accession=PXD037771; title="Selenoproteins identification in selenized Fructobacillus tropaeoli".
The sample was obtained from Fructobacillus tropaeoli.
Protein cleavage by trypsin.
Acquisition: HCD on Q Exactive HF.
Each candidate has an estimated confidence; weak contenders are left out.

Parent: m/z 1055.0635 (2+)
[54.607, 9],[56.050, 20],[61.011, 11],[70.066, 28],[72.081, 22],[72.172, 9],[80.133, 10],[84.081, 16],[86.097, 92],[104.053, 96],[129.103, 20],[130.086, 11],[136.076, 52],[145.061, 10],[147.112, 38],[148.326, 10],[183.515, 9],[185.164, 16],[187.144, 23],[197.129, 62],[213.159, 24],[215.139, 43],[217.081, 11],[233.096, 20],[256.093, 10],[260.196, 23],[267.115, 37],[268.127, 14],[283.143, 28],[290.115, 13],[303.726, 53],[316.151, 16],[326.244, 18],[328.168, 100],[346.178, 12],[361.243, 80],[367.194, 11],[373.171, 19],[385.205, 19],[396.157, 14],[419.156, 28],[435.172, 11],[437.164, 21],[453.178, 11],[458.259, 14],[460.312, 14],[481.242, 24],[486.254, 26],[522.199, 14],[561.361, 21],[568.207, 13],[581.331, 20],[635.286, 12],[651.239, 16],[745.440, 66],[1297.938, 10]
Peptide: ITMYGSEVLGAELPSTVTLK (good)
Molecular formula: C94H157N21O31S; Monoisotopic mass: 2108.1075 Da; Error: +2.3 ppm; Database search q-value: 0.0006; From protein: Elongation factor P (efp, A0A3F3H0B9); Neutral mass: 2108.112 Da
Peak labels: 147.11 y1; 260.20 y2; 361.24 y3; 460.31 y4; 561.36 y5; 745.44 y7; 215.14 b2; 346.18 b3; 129.10 y1-H2O; 130.09 y1-NH3; 197.13 b2-H2O; 328.17 b3-H2O; 635.29 b6-H2O; 187.14 a2; 145.06 GS internal; 185.16 VL-CO internal; 213.16 VL internal; 217.08 SE internal; 233.10 TM internal; 316.15 SEV internal; 373.17 GSEV internal; 385.21 PSTV internal; 396.16 TMY internal; 437.16 YGSE internal; 453.18 TMYG internal; 486.25 PSTVT internal; 70.07 Imm-P; 72.08 Imm-V; 84.08 Imm-K-NH3; 86.10 Imm-L/I; 104.05 Imm-M; 136.08 Imm-Y